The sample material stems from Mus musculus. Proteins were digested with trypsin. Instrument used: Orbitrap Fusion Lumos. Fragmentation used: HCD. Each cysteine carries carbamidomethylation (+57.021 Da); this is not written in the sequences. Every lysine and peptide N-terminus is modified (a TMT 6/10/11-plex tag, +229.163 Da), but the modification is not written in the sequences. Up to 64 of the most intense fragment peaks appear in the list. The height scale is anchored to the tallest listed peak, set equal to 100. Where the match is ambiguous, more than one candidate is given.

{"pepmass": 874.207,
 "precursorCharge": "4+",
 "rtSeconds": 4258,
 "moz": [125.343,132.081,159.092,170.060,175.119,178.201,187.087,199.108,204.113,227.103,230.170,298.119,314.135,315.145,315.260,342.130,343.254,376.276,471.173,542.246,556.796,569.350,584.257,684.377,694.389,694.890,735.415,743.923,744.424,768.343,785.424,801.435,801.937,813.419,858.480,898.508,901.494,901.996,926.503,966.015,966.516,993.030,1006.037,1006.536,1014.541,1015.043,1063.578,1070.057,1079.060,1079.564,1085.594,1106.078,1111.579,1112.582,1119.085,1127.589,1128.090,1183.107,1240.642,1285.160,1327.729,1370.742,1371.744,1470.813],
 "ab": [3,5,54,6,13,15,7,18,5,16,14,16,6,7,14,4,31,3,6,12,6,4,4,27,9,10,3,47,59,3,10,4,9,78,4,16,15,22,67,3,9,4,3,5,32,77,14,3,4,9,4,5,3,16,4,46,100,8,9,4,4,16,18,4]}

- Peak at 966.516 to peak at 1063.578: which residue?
  gap=97.062; residue=proline (P); residue mass=97.053

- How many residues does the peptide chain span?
  Its length is 28 residues.

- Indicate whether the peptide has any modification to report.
  No, none to report.

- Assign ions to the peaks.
  immonium W (159.092), y1+ (175.119), internal PE-CO (199.108), internal PE (227.103), tag ion (230.170), internal PES (314.135), internal WQ (315.145), a1+ (315.260), internal PED (342.130), b1+ (343.254), internal PEDE (471.173), internal PESLD (542.246), b3+ (569.350), internal PEDEI (584.257), b4+ (684.377), y12++ (694.389), y12++ iso1 (694.890), y13-NH3++ (735.415), y13++ (743.923), y13++ iso1 (744.424), a5+ (785.424), y14++ (801.435), b5+ (813.419), a6+ (898.508), y16++ (901.494), y16++ iso1 (901.996), b6+ (926.503), y17++ (966.015), y8+ (966.516), y18-NH3++ (1006.037), y18-NH3++ iso1 (1006.536), y18++ (1014.541), y9+ (1063.578), y19-H2O++ (1070.057), y19++ (1079.060), y19++ iso1 (1079.564), b7+ (1112.582), y20-NH3++ (1119.085), y20++ (1127.589), y20++ iso1 (1128.090), y21-NH3++ (1183.107), b8+ (1240.642), y12-NH3+ (1370.742), y12-NH3+ iso1 (1371.744)

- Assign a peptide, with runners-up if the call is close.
  IPEDEIWQPEPESLDVPARPITSTFLER, probability 99%

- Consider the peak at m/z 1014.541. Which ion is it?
  The peak at m/z 1014.541 is the ion y18++, which here means the last 18 residues (PESLDVPARPITSTFLER), charge 2+.